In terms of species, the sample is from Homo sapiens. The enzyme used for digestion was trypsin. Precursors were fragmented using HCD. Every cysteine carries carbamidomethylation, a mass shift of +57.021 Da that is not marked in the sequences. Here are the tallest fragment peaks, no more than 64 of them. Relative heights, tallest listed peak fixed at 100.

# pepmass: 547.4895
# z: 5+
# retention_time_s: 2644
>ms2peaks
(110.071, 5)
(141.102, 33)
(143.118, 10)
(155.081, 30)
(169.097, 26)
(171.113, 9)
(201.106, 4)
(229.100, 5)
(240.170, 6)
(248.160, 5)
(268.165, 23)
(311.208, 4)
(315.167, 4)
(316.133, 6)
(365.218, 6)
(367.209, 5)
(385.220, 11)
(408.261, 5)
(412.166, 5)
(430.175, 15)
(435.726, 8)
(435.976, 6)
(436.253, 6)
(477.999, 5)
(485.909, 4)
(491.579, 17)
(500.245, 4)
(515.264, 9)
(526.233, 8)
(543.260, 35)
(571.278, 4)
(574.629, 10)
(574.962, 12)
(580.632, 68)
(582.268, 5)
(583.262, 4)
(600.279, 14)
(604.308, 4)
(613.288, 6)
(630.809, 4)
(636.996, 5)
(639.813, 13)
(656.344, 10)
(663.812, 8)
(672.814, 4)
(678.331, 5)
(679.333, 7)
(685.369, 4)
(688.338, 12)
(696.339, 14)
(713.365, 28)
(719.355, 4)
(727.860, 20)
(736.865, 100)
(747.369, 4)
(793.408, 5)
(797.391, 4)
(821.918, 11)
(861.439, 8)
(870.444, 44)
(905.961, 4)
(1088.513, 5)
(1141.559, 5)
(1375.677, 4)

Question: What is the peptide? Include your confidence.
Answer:
1. VAPMSNLLPAPGLPPHGQQAKEDHTK (confidence 99%)

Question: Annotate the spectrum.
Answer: 110.071 immonium H | 141.102 AP-CO internal | 143.118 a2+ | 155.081 PG internal | 169.097 AP internal | 171.113 b2+ | 201.106 PM-CO internal | 229.100 PM internal | 240.170 a3+ | 248.160 y2+ | 268.165 b3+ | 315.167 SNL internal | 316.133 PMS internal | 365.218 PGLP internal | 367.209 y3-H2O+ | 385.220 y3+ | 430.175 PMSN internal | 436.253 PAPGL internal | 491.579 y13+++ | 500.245 y4+ | 543.260 PMSNL internal | 571.278 y10++ | 580.632 y16+++ | 582.268 b6-H2O+ | 600.279 b6+ | 604.308 y17+++ | 630.809 y11-H2O++ | 639.813 y11++ | 656.344 PMSNLL internal | 679.333 y12-H2O++ | 685.369 a7+ | 688.338 y12++ | 696.339 b7-NH3+ | 713.365 b7+ | 727.860 y13-H2O++ | 736.865 y13++ | 793.408 y14++ | 821.918 y15++ | 861.439 y16-H2O++ | 870.444 y16++ | 905.961 y17++ | 1141.559 y10+ | 1375.677 y12+

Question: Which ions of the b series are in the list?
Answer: b2, b3, b6 and b7.